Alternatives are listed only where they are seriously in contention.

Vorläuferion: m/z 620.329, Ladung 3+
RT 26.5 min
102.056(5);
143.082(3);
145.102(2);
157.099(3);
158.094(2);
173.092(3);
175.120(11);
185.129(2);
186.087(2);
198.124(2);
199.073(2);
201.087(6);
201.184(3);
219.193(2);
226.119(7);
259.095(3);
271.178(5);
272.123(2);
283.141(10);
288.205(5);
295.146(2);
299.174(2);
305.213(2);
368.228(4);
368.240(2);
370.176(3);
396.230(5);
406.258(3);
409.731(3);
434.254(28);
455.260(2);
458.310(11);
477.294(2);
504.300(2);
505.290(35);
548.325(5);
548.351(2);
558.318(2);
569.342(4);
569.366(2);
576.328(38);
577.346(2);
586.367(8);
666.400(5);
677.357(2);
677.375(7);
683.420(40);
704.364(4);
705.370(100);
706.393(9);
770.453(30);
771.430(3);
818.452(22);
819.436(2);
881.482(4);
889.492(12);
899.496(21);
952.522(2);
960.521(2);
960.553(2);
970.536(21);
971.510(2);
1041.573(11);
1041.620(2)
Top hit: [iTRAQ8plex]-EAAELAAESPQGILR
Assignment confidence: 0.99
Chemical formula: C73[13C]7H135N22[15N]O27; Calculated monoisotopic mass: 1858.0103 Da; Share of listed intensity explained: 87%; Bonds covered: 13 of 14; Measured neutral mass: 1857.965 Da
Identified fragments:
102.056(5) imm E;
143.082(3) int AA;
145.102(2) unknown;
157.099(3) unknown;
158.094(2) y(1)-NH3;
173.092(3) int AE-CO;
175.120(11) y(1);
185.129(2) int LA;
186.087(2) int QG;
198.124(2) int PQ-CO;
199.073(2) unknown;
201.087(6) int AE;
201.184(3) unknown;
219.193(2) unknown;
226.119(7) int PQ;
259.095(3) unknown;
271.178(5) y(2)-NH3;
272.123(2) int AAE;
283.141(10) int PQG;
288.205(5) y(2);
295.146(2) unknown;
299.174(2) int QGI;
305.213(2) intact tag;
368.228(4) unknown;
368.240(2) unknown;
370.176(3) unknown;
396.230(5) unknown;
406.258(3) a(1);
409.731(3) unknown;
434.254(28) b(1);
455.260(2) unknown;
458.310(11) y(4);
477.294(2) a(2);
504.300(2) unknown;
505.290(35) b(2);
548.325(5) a(3);
548.351(2) unknown;
558.318(2) b(3)-H2O;
569.342(4) y(5)-NH3;
569.366(2) unknown;
576.328(38) b(3);
577.346(2) unknown;
586.367(8) y(5);
666.400(5) y(6)-NH3;
677.357(2) unknown;
677.375(7) a(4);
683.420(40) y(6);
704.364(4) unknown;
705.370(100) b(4);
706.393(9) unknown;
770.453(30) y(7);
771.430(3) unknown;
818.452(22) b(5);
819.436(2) unknown;
881.482(4) y(8)-H2O;
889.492(12) b(6);
899.496(21) y(8);
952.522(2) y(9)-H2O;
960.521(2) b(7);
960.553(2) unknown;
970.536(21) y(9);
971.510(2) unknown;
1041.573(11) y(10);
1041.620(2) unknown

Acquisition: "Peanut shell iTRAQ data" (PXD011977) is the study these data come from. In terms of species, the sample is from Arachis hypogaea. Recorded for this sample: run type: fraction series; material: shell; extract: high-pH reversed-phase peptide fraction; itraq channels: mixed treatment conditions. Proteins were proteolysed with trypsin. The spectra were recorded on TripleTOF 5600.